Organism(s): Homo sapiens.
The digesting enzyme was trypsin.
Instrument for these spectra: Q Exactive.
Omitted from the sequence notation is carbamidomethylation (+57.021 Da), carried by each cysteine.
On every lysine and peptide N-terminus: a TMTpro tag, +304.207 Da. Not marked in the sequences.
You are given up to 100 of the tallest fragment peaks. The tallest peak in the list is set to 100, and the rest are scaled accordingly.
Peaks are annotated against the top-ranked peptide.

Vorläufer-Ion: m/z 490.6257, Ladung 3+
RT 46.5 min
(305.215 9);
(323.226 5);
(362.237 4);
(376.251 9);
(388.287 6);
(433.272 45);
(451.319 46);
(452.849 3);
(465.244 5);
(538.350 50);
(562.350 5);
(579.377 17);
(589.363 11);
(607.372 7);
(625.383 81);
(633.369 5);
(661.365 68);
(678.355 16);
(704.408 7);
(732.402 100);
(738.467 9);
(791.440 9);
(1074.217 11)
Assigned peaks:
451.319  y1 +K
538.350  y2 +S
625.383  y3 +S
738.467  y4 +L
376.251  b1 +A
433.272  b2 +G
661.365  b4 +PM
732.402  b5 +A
607.372  y3-18
633.369  a4
704.408  a5
305.215  whole tag
Match: AGPMALSSK
Est. probability: 99%
Mods: only the fixed ones
Calculated mass: 1468.8569 Da
Share of listed intensity explained: 83%
Backbone bonds with an ion: 7 of 8
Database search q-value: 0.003
Source protein: Microtubule-associated protein 1A (MAP1A, P78559)
Precursor neutral mass: 1468.855 Da